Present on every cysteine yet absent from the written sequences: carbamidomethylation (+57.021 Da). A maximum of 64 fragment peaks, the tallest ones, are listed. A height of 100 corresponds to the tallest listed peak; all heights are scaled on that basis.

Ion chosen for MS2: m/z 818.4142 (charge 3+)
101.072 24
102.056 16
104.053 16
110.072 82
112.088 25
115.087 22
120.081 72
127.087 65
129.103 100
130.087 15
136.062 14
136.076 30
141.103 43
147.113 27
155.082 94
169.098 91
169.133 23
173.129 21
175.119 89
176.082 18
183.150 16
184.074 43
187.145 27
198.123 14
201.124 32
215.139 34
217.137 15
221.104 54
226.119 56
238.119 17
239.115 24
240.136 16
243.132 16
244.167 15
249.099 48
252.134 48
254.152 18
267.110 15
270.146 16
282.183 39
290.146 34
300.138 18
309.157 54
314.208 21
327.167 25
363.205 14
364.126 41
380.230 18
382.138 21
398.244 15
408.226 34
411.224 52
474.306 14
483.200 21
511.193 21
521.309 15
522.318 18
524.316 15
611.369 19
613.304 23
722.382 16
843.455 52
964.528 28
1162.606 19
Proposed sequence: GPATVLMPAIEIES(ph)PQQHAQKK - 90%
Mods: phosphorylation on S14 | Calculated monoisotopic mass: 2452.2185 Da | Mass error: +0.9 ppm | Residues whose order the peaks leave open: G1-P2, V5-S14, P15-Q17, A19-K21
Fragment matches: 147.113 is y1 | 474.306 is y4 | 611.369 is y5 | 964.528 is y8 | 155.082 is b2 | 226.119 is b3 | 327.167 is b4 | 129.103 is y1-H2O | 130.087 is y1-NH3 | 1162.606 is y10-H3PO4 | 843.455 is y15-H3PO4++ | 309.157 is b4-H2O | 408.226 is b5-H2O | 521.309 is b6-H2O | 127.087 is a2 | 198.123 is a3 | 252.134 is int PAT-H2O | 270.146 is int PAT | 282.183 is int PAI | 300.138 is int MPA | 314.208 is int TVL | 411.224 is int PAIE | 101.072 is imm(Q) | 102.056 is imm(E) | 104.053 is imm(M) | 110.072 is imm(H)

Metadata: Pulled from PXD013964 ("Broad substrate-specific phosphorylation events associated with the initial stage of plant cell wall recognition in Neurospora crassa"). This one is from Neurospora crassa. Experimental condition: strain: FGSC 2489; genotype: wild type; medium: Vogel's salts, pre-grown on 2% sucrose; treatment: D-xylose; dose: 2 mM; time: 2 minute; extract: IMAC phosphopeptide enrichment. The proteins underwent trypsin digestion. Measurements were performed with Q Exactive as the instrument.